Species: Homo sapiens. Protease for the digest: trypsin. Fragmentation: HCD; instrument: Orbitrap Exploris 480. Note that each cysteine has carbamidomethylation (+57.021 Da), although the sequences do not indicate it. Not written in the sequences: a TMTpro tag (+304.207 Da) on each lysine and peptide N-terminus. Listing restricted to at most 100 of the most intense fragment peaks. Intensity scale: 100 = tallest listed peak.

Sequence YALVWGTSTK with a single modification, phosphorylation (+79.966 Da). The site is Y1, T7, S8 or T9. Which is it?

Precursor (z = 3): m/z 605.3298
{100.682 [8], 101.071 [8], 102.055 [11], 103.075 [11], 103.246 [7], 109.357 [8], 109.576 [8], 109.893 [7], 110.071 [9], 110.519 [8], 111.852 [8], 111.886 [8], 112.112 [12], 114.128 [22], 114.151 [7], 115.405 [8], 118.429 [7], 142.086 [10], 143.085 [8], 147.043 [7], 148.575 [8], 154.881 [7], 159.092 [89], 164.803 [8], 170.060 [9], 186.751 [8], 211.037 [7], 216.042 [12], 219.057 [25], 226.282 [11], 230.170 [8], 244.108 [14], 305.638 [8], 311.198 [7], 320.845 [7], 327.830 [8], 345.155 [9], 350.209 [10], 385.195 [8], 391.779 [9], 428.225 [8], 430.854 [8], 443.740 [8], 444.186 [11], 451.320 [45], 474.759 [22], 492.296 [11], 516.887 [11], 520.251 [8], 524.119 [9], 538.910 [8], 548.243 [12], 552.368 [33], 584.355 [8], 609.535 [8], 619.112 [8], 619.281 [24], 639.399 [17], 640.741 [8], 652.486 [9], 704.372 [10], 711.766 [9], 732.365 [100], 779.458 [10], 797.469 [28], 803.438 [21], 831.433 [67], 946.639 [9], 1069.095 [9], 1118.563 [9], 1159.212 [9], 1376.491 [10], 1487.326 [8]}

Site: Y1. Peptide: Y(ph)ALVWGTSTK. With the modification on Y1 there is a fit to b3 at 732.365, y5 at 797.469 and b4 at 831.433; with it on T7 there is not. It is Y1, and not S8, that fits b3 at 732.365, y5 at 797.469 and b4 at 831.433. The ions y2 at 552.368, b3 at 732.365 and b4 at 831.433 fit Y1 and not T9.

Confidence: confident, 99%
Labelled peaks:
y1: 451.32
y2: 552.37
y3: 639.40
y5: 797.47
b1: 548.24
b2: 619.28
b3: 732.37
b4: 831.43
y3-H2O(2+): 311.20
y5-H2O: 779.46
a1: 520.25
a3: 704.37
a4: 803.44
internal WG: 244.11
internal WGT: 345.16
Imm-W: 159.09
Imm-Y(ph): 216.04